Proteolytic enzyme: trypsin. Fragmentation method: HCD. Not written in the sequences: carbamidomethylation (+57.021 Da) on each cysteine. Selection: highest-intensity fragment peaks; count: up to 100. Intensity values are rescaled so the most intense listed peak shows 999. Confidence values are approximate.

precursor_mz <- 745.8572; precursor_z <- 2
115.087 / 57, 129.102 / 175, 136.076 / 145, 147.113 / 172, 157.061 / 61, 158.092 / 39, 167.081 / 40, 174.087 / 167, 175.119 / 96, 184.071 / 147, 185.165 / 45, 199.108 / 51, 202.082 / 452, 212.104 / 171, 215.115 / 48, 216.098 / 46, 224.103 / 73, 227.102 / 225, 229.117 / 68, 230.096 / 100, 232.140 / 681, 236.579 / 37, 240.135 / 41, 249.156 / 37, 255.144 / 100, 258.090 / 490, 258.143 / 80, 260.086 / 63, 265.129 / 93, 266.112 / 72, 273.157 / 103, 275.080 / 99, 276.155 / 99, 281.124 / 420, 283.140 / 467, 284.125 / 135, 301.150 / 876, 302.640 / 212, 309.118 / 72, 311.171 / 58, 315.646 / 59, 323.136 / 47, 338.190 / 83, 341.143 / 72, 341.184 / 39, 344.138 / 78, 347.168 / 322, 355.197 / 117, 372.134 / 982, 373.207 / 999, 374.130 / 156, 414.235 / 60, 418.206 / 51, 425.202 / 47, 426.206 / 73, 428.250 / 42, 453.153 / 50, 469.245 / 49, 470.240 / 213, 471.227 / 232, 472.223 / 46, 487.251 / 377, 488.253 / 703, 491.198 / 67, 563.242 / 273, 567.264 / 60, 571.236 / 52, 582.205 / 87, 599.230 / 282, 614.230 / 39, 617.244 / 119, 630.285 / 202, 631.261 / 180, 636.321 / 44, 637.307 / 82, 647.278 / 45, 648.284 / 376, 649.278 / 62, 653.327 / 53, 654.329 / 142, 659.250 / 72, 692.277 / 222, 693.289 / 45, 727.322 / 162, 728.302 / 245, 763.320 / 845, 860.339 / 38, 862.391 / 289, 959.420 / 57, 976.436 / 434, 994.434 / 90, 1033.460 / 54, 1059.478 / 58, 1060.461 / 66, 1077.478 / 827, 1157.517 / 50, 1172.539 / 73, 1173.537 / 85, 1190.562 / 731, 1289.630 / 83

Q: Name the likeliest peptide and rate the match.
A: NSVLTNVAETDDGR (0.99)

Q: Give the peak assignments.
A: y1 at 175.119 | y2 at 232.140 | y3 at 347.168 | y5 at 563.242 | y6 at 692.277 | y7 at 763.320 | y8 at 862.391 | y9 at 976.436 | y10 at 1077.478 | y11 at 1190.562 | y12 at 1289.630 | b2 at 202.082 | b3 at 301.150 | b4 at 414.235 | y1-17 at 158.092 | y2-17 at 215.115 | y10-18 at 1059.478 | y10-17 at 1060.461 | y11-17 at 1173.537 | y12-18^2+ at 636.321 | b2-18 at 184.071 | b3-18 at 283.140 | b3-17 at 284.125 | a2 at 174.087 | a3 at 273.157 | int(TN) at 216.098 | int(VLTN) at 428.250

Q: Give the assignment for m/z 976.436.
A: The ion y9 accounts for m/z 976.436: the last 9 residues (NVAETDDGR), charge 1+.

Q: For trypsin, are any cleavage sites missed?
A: No, none.